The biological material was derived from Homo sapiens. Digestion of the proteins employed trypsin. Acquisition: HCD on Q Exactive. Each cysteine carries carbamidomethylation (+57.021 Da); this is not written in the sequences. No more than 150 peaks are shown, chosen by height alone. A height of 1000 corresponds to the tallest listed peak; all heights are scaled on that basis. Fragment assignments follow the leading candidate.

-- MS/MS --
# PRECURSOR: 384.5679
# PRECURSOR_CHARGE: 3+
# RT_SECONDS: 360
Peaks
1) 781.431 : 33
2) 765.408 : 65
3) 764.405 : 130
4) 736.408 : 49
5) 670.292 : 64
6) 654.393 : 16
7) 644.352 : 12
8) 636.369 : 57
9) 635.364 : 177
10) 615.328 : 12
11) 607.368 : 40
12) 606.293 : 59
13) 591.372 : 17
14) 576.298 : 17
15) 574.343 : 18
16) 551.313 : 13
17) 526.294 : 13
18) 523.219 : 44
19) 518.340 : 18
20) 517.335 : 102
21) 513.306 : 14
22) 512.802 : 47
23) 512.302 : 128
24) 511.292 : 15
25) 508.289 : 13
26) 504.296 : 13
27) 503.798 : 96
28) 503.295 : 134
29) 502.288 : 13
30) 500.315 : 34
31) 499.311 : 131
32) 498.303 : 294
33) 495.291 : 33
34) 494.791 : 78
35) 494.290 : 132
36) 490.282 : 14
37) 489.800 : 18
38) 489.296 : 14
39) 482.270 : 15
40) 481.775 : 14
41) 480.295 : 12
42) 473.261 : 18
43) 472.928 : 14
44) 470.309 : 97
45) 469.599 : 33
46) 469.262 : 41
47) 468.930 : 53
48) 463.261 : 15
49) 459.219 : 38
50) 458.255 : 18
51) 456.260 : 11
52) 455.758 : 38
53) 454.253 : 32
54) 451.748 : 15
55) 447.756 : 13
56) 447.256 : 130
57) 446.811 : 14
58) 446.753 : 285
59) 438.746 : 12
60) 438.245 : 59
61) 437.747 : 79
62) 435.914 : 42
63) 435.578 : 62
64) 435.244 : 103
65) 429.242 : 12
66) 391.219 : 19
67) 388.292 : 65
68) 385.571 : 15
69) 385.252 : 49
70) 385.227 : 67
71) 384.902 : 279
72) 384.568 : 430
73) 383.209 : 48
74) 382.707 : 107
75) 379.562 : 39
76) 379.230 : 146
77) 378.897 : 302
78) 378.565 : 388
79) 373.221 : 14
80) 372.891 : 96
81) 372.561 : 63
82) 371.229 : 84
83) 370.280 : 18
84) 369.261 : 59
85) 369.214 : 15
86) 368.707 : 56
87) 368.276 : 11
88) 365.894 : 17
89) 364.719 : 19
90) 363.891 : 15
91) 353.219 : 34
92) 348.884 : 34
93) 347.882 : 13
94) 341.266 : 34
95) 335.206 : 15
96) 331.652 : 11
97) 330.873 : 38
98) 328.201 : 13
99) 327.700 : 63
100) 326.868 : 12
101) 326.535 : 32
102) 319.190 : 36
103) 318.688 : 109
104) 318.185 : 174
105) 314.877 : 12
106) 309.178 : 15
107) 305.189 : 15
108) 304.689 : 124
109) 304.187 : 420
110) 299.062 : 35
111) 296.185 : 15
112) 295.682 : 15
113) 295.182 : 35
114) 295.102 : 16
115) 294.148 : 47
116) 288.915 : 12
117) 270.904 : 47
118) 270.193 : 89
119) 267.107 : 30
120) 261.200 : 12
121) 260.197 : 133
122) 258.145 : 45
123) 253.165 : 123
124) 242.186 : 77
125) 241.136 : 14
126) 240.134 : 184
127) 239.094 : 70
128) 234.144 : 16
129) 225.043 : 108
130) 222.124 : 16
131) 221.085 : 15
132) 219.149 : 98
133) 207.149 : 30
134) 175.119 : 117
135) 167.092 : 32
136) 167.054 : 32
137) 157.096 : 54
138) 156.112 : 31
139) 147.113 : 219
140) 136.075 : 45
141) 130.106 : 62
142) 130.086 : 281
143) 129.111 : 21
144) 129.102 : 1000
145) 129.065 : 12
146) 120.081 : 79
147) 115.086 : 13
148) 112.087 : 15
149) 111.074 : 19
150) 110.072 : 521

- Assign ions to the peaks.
  147.113 = y1 | 260.197 = y2 | 388.292 = y3 | 517.335 = y4 | 654.393 = y5 | 327.700 = y5^2+ | 270.193 = b2 | 369.261 = b3 | 498.303 = b4 | 635.364 = b5 | 318.185 = b5^2+ | 764.405 = b6 | 382.707 = b6^2+ | 446.753 = b7^2+ | 503.295 = b8^2+ | 129.102 = y1-H2O | 130.086 = y1-NH3 | 242.186 = y2-H2O | 370.280 = y3-H2O | 511.292 = y8-NH3^2+ | 253.165 = b2-NH3 | 480.295 = b4-H2O | 309.178 = b5-H2O^2+ | 437.747 = b7-H2O^2+ | 494.290 = b8-H2O^2+ | 341.266 = a3 | 470.309 = a4 | 607.368 = a5 | 736.408 = a6 | 378.565 = precursor-H2O^3+ | 384.568 = precursor^3+ | 240.134 = internal EK-H2O | 258.145 = internal EK | 267.107 = internal EH | 353.219 = internal EKL-H2O | 371.229 = internal EKL | 508.289 = internal HEKL | 110.072 = imm H | 112.087 = imm R-NH3 | 111.074 = imm H isotope | 130.106 = y1-H2O isotope | 241.136 = internal EK-H2O isotope | 261.200 = y2 isotope | 318.688 = b5^2+ isotope | 319.190 = b5^2+ 2nd isotope | 328.201 = y5^2+ isotope | 378.897 = precursor-H2O^3+ isotope | 379.230 = precursor-H2O^3+ 2nd isotope | 379.562 = precursor-H2O^3+ 3rd isotope | 383.209 = b6^2+ isotope | 384.902 = precursor^3+ isotope | 438.245 = b7-H2O^2+ isotope | 438.746 = b7-H2O^2+ 2nd isotope | 447.256 = b7^2+ isotope | 447.756 = b7^2+ 2nd isotope | 494.791 = b8-H2O^2+ isotope | 495.291 = b8-H2O^2+ 2nd isotope | 503.798 = b8^2+ isotope | 504.296 = b8^2+ 2nd isotope | 518.340 = y4 isotope | 636.369 = b5 isotope | 765.408 = b6 isotope

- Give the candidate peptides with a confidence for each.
  LRVEHEKLK (0.99)

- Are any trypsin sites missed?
  The enzyme failed to cut after R2 and K7, giving a count of 2.

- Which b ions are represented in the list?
  b2, b3, b4, b5, b6, b7 and b8.